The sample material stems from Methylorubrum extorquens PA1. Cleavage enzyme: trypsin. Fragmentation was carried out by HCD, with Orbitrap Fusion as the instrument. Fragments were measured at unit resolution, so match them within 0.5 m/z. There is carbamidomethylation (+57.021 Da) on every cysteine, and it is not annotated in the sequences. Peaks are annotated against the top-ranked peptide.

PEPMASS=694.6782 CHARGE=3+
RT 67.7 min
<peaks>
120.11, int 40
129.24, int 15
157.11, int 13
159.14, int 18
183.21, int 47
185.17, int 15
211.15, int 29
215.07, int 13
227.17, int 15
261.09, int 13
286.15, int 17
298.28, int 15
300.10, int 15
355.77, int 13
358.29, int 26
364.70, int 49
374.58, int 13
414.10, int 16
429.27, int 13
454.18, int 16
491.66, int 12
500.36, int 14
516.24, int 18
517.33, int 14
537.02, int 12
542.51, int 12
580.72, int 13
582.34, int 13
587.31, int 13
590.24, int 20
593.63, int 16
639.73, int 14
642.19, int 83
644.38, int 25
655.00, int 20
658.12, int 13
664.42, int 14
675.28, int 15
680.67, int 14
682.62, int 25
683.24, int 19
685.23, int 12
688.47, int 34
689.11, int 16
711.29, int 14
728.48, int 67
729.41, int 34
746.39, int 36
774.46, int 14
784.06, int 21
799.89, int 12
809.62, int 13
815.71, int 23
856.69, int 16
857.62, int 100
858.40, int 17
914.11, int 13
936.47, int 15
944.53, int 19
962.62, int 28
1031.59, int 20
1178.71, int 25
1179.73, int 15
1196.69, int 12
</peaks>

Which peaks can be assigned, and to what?
120.11	F immonium
159.14	b2
364.70	y6++
516.24	b5 or y9++
587.31	b6
642.19	y17+++
644.38	b7
728.48	y6
729.41	y6 iso1
784.06	y14++
857.62	y15++
914.11	y16++
944.53	y8
962.62	y17++
1031.59	y9
1178.71	y10
1179.73	y10 iso1

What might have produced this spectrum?
ASPLFAGMEFSTDPEQVKK - confident